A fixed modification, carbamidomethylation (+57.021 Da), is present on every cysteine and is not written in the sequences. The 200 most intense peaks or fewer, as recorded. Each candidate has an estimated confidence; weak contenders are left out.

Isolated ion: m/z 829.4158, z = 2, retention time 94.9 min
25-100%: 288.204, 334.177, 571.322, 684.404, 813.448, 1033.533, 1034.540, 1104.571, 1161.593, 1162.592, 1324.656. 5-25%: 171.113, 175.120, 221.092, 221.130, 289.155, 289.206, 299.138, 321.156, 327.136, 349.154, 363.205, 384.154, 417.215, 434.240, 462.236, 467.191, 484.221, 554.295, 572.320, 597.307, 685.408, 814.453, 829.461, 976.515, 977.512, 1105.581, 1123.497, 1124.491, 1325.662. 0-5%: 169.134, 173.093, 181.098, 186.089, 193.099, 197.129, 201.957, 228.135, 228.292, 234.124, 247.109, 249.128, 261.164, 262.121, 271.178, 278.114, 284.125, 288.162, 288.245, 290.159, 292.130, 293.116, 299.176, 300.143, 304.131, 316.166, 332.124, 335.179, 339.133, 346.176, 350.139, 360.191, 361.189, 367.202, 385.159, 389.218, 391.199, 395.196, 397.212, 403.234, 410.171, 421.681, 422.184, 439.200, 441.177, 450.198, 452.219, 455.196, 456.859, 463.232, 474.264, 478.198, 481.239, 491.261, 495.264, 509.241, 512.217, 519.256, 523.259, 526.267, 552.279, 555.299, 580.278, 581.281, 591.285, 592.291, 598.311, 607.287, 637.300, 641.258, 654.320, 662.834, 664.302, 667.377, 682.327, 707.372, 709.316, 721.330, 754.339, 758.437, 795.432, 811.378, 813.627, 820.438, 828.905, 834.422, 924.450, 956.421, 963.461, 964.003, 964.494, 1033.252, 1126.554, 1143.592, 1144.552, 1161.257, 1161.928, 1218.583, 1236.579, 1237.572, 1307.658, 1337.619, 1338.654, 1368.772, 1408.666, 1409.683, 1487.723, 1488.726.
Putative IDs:
  GLYYGAGYELPADLR: very high, 99%
Mods: none
Calculated monoisotopic mass: 1656.8148 Da
Intensity explained: 74%
Backbone bonds with an ion: 13 of 14
Order taken from the database: G1-L2
Labelled peaks: b2 = 171.113; y1 = 175.120; internal GAG = 186.089; internal YG-CO = 193.099; internal YG = 221.092; y2-NH3 = 271.178; internal PAD = 284.125; y2 = 288.204; y2 isotope = 289.206; internal YGA = 292.130; internal YE = 293.116; internal YY-CO = 299.138; internal YY-CO isotope = 300.143; b3-H2O = 316.166; internal YY = 327.136; b3 = 334.177; b3 isotope = 335.179; internal YGAG = 349.154; internal YYG = 384.154; internal YYG isotope = 385.159; internal LPAD = 397.212; y3 = 403.234; internal YYGA = 455.196; y4 = 474.264; y5-NH3 = 554.295; y5-NH3 isotope = 555.299; y5 = 571.322; y5 isotope = 572.320; b6-H2O = 607.287; y12-NH3++ = 654.320; y12++ = 662.834; y6-NH3 = 667.377; b7 = 682.327; y6 = 684.404; y6 isotope = 685.408; y7-H2O = 795.432; y7 = 813.448; y7 isotope = 814.453; b9-H2O = 956.421; y8 = 976.515; y8 isotope = 977.512; y9 = 1033.533; y9 isotope = 1034.540; y10 = 1104.571; y10 isotope = 1105.581; y11-H2O = 1143.592; y11 = 1161.593; y11 isotope = 1162.592; y12 = 1324.656; y12 isotope = 1325.662; y13 = 1487.723; y13 isotope = 1488.726
Probably co-isolated: TFATLCELEAVSCR (2+, m/z 828.89): y3 = 422.184; y5 = 592.291; y6 = 721.330; y7 = 834.422; y8 = 963.461; y9 = 1123.497; y10 = 1236.579; y11 = 1337.619; y12 = 1408.666

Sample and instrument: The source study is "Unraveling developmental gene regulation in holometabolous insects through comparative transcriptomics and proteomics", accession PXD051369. The sample analysed here came from Bombyx mori. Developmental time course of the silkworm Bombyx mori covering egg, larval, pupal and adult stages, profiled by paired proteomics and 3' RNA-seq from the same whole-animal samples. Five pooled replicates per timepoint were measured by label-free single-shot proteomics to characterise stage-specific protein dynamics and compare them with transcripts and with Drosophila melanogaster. Conditions of this sample: material: whole animal; time: pupa, day 3 post-pupation; stage: pupa. Proteins were proteolysed with trypsin. Fragmentation was carried out by HCD, with Orbitrap Exploris 480 as the instrument.